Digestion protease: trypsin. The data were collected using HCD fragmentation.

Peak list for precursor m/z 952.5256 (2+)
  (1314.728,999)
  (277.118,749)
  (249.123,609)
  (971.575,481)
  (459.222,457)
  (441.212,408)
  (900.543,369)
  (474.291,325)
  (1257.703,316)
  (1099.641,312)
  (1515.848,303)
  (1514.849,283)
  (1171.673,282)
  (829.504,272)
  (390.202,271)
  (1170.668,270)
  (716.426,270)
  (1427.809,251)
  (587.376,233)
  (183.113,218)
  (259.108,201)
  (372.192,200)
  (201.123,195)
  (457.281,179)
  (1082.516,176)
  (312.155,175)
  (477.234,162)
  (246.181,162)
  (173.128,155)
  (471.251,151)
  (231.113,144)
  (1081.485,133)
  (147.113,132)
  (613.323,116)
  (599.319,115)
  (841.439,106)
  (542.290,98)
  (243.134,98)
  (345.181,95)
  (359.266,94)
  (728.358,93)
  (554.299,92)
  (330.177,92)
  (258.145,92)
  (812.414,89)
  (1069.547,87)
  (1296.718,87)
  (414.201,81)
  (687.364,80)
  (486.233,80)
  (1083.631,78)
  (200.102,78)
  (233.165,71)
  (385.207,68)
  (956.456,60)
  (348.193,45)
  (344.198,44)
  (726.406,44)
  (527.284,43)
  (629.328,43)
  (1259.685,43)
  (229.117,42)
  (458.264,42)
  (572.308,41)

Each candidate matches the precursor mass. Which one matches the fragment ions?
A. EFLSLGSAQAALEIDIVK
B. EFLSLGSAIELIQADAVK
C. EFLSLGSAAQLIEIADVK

A (EFLSLGSAQAALEIDIVK). How many b and y ions match? 18 for A, 11 for B and 12 for C.

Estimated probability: 99%
Assigned peaks: 147.11: y1, 173.13: int(LS-28), 183.11: int(LS-18), 200.10: int(AQ), 201.12: int(LS), 229.12: int(ID), 243.13: int(LE), 246.18: y2, 249.12: a2, 258.15: int(SLG), 259.11: b2-18, 277.12: b2, 348.19: int(FLS), 359.27: y3, 372.19: b3-18, 385.21: int(AALE), 390.20: b3, 459.22: b4-18, 474.29: y4, 477.23: b4, 572.31: b5-18, 587.38: y5, 629.33: b6-18, 716.43: y6, 829.50: y7, 900.54: y8, 971.58: y9, 1099.64: y10, 1170.67: y11, 1171.67: y11 13C, 1257.70: y12, 1296.72: y13-18, 1314.73: y13, 1427.81: y14, 1514.85: y15, 1515.85: y15 13C